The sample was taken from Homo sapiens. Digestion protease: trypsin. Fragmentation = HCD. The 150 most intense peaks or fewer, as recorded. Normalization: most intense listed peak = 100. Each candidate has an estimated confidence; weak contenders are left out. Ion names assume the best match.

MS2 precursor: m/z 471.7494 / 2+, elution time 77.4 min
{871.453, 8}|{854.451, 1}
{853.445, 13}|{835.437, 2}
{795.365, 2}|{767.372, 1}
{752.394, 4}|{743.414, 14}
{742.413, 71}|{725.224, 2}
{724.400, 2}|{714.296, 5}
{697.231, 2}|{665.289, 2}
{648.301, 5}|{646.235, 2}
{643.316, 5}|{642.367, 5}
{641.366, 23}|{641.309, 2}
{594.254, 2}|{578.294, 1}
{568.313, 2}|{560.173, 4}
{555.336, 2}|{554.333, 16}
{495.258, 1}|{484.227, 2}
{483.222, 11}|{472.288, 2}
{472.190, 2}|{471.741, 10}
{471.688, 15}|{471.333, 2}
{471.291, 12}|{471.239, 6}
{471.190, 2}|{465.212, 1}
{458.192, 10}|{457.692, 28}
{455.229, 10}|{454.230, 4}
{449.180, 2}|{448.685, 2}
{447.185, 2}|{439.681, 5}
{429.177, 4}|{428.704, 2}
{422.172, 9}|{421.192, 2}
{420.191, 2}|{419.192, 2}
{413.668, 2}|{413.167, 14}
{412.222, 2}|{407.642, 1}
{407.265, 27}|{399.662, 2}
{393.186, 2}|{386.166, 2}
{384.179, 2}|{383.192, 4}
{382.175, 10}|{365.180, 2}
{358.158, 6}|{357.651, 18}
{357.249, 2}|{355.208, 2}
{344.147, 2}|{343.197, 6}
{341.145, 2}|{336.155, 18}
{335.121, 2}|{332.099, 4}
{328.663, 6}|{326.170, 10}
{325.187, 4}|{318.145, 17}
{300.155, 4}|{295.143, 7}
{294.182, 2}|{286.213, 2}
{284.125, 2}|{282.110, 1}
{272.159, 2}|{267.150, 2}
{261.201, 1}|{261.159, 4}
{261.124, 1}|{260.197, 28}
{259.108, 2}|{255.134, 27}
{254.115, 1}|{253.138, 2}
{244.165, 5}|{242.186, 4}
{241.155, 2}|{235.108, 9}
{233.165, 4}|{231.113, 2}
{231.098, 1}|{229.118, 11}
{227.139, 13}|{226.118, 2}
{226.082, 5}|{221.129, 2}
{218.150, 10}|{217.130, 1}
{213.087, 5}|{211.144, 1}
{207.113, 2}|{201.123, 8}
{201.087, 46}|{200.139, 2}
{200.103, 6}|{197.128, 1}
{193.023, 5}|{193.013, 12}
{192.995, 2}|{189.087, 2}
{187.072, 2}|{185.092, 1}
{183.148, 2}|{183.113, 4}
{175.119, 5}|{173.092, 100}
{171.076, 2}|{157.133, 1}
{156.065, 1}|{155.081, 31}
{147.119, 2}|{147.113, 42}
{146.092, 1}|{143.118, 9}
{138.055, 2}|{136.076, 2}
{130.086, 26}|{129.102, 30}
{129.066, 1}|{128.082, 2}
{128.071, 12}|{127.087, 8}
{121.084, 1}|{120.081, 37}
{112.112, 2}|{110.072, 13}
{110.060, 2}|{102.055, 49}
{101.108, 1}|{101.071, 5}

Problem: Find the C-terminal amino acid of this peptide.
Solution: Lysine (K).

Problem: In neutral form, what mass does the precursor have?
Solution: The expression (m/z − 1.00728) × 2 evaluates to 941.484 Da.

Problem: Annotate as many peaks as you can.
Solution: y1 = 147.113 | y2 = 260.197 | y3 = 407.265 | y4 = 554.333 | y5 = 641.366 | y6 = 742.413 | y7 = 871.453 | b2 = 201.087 | y1-H2O = 129.102 | y1-NH3 = 130.086 | y2-H2O = 242.186 | y6-H2O = 724.400 | y7-H2O = 853.445 | b3-H2O = 284.125 | b6-H2O = 665.289 | a2 = 173.092 | int. TS-H2O = 171.076 | int. TS = 189.087 | int. SF-CO = 207.113 | int. ET-H2O = 213.087 | int. ET = 231.098 | int. FL-CO = 233.165 | int. SF = 235.108 | int. FL = 261.159 | int. FF-CO = 267.150 | int. FF = 295.143 | int. TSF-H2O = 318.145 | int. TSF = 336.155 | int. SFF = 382.175 | int. TSFF = 483.222 | int. SFFL = 495.258 | imm. K = 101.108 | imm. E = 102.055 | imm. F = 120.081 | imm. F 13C = 121.084 | y2 13C = 261.201 | int. TSFF 13C = 484.227 | y4 13C = 555.336 | y5 13C = 642.367 | y6 13C = 743.414 | y7-H2O 13C = 854.451

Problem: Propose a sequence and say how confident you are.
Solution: AETSFFLK
Probability: 99%

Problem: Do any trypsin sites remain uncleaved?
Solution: Count: 0.

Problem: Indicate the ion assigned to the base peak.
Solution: m/z 173.092 is due to a2, that is, the first 2 residues (AE), charge 1+, minus CO.

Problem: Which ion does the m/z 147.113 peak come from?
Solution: m/z 147.113 represents y1, namely the last residue (K), charge 1+.